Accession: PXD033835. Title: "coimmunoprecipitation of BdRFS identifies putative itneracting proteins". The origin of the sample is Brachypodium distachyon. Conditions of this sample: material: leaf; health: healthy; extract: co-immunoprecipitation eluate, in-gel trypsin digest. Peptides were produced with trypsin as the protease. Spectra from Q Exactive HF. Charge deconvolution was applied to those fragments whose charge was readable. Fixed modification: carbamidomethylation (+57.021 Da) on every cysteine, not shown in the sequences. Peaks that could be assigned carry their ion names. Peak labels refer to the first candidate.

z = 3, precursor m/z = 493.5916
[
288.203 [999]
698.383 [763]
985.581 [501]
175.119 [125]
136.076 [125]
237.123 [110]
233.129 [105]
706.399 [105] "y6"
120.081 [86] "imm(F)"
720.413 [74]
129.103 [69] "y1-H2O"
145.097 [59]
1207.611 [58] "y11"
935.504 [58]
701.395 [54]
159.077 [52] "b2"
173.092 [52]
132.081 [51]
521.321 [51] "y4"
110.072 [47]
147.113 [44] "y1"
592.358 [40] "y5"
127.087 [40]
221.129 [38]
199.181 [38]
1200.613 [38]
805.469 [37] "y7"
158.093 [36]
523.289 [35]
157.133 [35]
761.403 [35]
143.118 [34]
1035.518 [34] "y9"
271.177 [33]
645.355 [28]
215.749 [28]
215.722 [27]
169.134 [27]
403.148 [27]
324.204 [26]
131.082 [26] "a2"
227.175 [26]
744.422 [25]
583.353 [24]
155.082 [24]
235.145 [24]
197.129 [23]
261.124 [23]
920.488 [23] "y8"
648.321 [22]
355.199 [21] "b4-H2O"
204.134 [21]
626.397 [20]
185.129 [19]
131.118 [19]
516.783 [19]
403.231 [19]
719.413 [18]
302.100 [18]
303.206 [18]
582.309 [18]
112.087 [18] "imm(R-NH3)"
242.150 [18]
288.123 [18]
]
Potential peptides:
#1 TGITADDVNAAFRK (very likely, 90%)
Formula: C63H103N19O22 | Precursor mass error: +0.3 ppm | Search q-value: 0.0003 | Protein match: Glyceraldehyde-3-phosphate dehydrogenase (LOC100829538, A0A0Q3LKL4) | Neutral mass: 1477.753 Da | Order not fixed by the main ion series: T1-G2, T4-A5, A11-R13